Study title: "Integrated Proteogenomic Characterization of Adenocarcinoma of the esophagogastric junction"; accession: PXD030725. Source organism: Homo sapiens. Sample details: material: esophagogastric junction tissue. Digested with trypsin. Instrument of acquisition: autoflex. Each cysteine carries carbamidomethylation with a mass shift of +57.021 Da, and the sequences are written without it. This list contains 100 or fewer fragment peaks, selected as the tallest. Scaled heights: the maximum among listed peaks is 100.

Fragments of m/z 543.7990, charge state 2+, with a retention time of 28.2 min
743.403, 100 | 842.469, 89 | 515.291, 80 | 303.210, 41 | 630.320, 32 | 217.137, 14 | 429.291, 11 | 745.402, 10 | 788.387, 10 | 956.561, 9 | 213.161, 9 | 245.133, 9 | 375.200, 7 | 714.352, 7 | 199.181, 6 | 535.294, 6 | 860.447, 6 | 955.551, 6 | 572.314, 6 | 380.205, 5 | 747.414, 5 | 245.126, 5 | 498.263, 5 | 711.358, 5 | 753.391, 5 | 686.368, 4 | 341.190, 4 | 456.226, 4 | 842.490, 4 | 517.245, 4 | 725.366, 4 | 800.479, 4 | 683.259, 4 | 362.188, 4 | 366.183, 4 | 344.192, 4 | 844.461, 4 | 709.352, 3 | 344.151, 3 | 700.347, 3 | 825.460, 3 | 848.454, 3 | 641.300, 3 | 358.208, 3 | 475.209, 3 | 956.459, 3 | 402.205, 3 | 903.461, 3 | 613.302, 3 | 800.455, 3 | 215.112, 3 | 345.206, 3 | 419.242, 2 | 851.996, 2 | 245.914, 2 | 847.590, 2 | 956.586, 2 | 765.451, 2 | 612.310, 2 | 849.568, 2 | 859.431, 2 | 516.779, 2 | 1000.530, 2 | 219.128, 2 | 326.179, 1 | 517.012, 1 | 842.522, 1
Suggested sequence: MLVIDPDKR [0.99]
Mods: none
Theoretical neutral mass: 1085.5903 Da
Share of listed intensity explained: 66%
Cleavages seen: 6 of 8
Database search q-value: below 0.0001
Protein's organism: Homo sapiens
Fragment annotation: 743.403 y6, 842.469 y7, 515.291 y4, 303.210 y2, 630.320 y5, 217.137 a2, 213.161 int. LV, 245.133 b2, 535.294 precursor-NH3++, 955.551 y8, 572.314 b5, 498.263 y4-NH3, 613.302 y5-NH3, 612.310 y5-H2O